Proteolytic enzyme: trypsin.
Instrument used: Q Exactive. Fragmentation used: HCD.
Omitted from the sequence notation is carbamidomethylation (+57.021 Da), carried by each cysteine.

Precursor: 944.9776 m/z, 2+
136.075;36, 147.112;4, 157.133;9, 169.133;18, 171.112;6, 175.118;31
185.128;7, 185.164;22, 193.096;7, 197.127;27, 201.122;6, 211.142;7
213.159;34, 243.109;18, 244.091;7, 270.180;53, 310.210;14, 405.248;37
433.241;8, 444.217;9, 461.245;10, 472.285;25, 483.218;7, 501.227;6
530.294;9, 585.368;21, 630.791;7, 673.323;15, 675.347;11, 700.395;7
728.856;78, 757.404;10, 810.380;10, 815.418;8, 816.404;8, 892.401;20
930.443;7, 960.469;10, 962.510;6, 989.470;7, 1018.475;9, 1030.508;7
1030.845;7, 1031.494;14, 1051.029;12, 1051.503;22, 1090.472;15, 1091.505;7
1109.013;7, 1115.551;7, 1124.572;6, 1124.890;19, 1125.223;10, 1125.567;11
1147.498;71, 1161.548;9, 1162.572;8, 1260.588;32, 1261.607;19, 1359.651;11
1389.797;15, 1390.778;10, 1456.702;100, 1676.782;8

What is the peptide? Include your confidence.
VLGYPVIGCDDDLPSLR [0.99]

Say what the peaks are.
136.075 -> imm. Y | 169.133 -> int. PV-CO | 171.112 -> int. LG | 175.118 -> y1 | 185.164 -> a2 | 197.127 -> int. PV | 201.122 -> int. SL | 211.142 -> int. LP | 213.159 -> b2 | 270.180 -> b3 | 310.210 -> int. PVI | 405.248 -> a4 | 433.241 -> b4 | 472.285 -> y4 | 530.294 -> b5 | 585.368 -> y5 | 630.791 -> y11++ | 700.395 -> y6 | 728.856 -> y13++ | 810.380 -> y14++ | 815.418 -> y7 | 930.443 -> y8 | 1090.472 -> y9 | 1147.498 -> y10 | 1260.588 -> y11 | 1359.651 -> y12 | 1456.702 -> y13 | 1676.782 -> y15

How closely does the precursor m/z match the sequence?
m/z calculated: 944.9773. Resulting error: +0.3 ppm.